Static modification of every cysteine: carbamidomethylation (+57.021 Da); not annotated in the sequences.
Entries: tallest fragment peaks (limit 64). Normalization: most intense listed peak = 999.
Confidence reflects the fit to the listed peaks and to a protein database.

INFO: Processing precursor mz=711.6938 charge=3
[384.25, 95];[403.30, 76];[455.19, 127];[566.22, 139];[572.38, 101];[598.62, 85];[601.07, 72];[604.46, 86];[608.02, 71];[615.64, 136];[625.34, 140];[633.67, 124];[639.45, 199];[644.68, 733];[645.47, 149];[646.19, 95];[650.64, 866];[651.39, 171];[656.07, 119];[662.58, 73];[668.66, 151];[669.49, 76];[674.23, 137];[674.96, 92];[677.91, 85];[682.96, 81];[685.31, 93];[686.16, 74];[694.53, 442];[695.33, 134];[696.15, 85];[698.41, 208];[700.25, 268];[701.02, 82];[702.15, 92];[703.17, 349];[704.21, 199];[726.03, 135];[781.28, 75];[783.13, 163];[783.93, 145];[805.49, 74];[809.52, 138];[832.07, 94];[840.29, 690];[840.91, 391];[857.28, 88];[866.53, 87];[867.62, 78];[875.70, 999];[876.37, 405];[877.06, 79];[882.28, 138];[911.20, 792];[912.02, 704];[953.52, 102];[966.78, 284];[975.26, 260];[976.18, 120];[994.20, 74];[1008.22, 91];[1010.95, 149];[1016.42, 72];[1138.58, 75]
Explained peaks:
- 625.34: y11^2
- 726.03: y13^2 +NS
- 783.13: y14^2 +N
- 840.29: y15^2 +N
- 875.70: y16^2 +A
- 911.20: y17^2 +A
- 608.02: y17^3
- 975.26: y18^2 +Q
- 650.64: y18^3
- 1010.95: y19^2 +A
- 674.23: y19^3
- 384.25: b4
- 455.19: b5 +A
- 994.20: b19^2
- 604.46: b12-H2O^2
- 866.53: y16-H2O^2 or b9-H2O
Suggested sequence: LAQAANNNSDILDHLQGNPK
P(correct): 0.99
Runners-up: none close
Modifications: none
Chemical formula: C89H145N29O32
Calculated monoisotopic mass: 2132.0610 Da
Explained intensity: 38%
Bonds covered: 9 of 19
Protein's organism: Ceratopteris richardii
Order not shown by the fragments: N8-S9, D10-P19

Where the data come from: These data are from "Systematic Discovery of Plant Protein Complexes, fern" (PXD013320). The sample analysed here came from Ceratopteris richardii. Sample details: run type: fraction series; material: frond extract; extract: native extract, size exclusion chromatography. The protein sample was treated with trypsin for digestion. Acquisition instrument: Orbitrap Fusion. MS2 resolution: low (0.5 m/z tolerance).